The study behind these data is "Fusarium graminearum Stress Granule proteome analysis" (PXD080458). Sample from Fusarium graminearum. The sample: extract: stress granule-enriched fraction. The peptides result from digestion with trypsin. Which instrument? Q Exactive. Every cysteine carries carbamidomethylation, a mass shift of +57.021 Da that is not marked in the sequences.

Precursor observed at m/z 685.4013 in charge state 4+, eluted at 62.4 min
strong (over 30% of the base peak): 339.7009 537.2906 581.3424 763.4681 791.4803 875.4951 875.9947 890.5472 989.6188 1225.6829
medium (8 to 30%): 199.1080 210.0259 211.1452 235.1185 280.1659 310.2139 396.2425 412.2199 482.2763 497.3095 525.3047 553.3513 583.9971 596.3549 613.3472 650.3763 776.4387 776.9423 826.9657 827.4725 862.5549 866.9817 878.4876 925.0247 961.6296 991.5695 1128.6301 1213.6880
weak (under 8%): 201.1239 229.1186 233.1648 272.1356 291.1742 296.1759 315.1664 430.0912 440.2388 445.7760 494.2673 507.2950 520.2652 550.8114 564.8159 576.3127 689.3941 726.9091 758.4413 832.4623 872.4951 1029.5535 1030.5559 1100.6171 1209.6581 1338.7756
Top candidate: RDPLVPLVVPTVNLPHLDLIPHQR
Probability correct: 99%
Monoisotopic mass: 2737.5755 Da; Cleavages seen: 19 of 23; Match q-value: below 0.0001; Order not fixed by the main ion series: R1-D2, P3-L4, H22-R24
Peak annotations:
- 440.2388: y3
- 537.2906: y4
- 650.3763: y5
- 763.4681: y6
- 878.4876: y7
- 991.5695: y8
- 1128.6301: y9
- 564.8159: y9^2+
- 1225.6829: y10
- 613.3472: y10^2+
- 1338.7756: y11
- 726.9091: y12^2+
- 776.4387: y13^2+
- 826.9657: y14^2+
- 875.4951: y15^2+
- 583.9971: y15^3+
- 925.0247: y16^2+
- 272.1356: b2
- 482.2763: b4
- 581.3424: b5
- 291.1742: b5^2+
- 339.7009: b6^2+
- 791.4803: b7
- 396.2425: b7^2+
- 890.5472: b8
- 445.7760: b8^2+
- 989.6188: b9
- 520.2652: y4-17
- 866.9817: y15-17^2+
- 553.3513: a5
- 862.5549: a8
- 199.1080: int. PT
- 201.1239: int. TV
- 211.1452: int. PL
- 229.1186: int. LD
- 235.1185: int. PH
- 310.2139: int. PLV
- 315.1664: int. TVN
- 412.2199: int. PTVN
- 525.3047: int. PTVNL
- 576.3127: int. PHLDL
- 776.9423: y13^2+ iso1
- 827.4725: y14^2+ iso1
- 875.9947: y15^2+ iso1